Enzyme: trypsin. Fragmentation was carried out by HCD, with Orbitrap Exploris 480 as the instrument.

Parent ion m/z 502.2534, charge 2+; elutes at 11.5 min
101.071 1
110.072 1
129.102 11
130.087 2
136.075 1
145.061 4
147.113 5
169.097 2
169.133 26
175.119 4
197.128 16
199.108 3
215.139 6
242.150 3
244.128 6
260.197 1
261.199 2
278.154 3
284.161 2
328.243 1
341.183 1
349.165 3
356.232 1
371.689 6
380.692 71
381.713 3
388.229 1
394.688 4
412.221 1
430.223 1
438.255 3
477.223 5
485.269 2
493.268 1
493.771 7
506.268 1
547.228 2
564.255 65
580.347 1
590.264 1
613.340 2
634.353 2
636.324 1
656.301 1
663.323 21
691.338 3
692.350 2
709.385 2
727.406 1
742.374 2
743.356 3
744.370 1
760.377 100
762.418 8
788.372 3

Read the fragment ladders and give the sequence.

Charge 2+ and m/z 502.2534 put the neutral mass of the precursor at 1002.492 Da.

Starting from water plus a proton (19.018), the y series reads from the C-terminus:
y1 175.119: +156.101 = R
y3 349.165: +174.046 = possibly A + C, or S + S (order not shown)
y4 477.223: +128.058 = Q
y5 564.255: +87.032 = S
y6 663.323: +99.068 = V
y7 760.377: +97.054 = P
Subtracting the last y ion from MH+: 243.12 = possibly D + K, or R + S (order not shown)

b ladder from the N-terminus, baseline proton = 1.007:
b2 145.061: +144.054 = possibly G + S (order not shown)
b3 244.128: +99.067 = V
b4 341.183: +97.055 = P

What the steps support is [144.054]VPVSQ[174.046]R; they leave the rest open.

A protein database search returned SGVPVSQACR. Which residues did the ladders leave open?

- SG: calculated 144.053, observed 144.054
- AC: calculated 174.046, observed 174.046
Calculated mass 1002.492 Da; observed 1002.492 Da.

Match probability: 0.99
Identified fragments: y1+ +R at 175.119 | y3+ +AC at 349.165 | y4+ +Q at 477.223 | y5+ +S at 564.255 | y6+ +V at 663.323 | y7+ +P at 760.377 | y7++ at 380.692 | y8++ +V at 430.223 | b2+ +SG at 145.061 | b3+ +V at 244.128 | b4+ +P at 341.183 | y5-NH3+ at 547.228 | y7-NH3+ at 743.356 | y7-H2O++ at 371.689 | internal VP-CO at 169.133 | internal VP at 197.128 | internal PVS at 284.161 | internal PVSQ at 412.221 | immonium Q at 101.071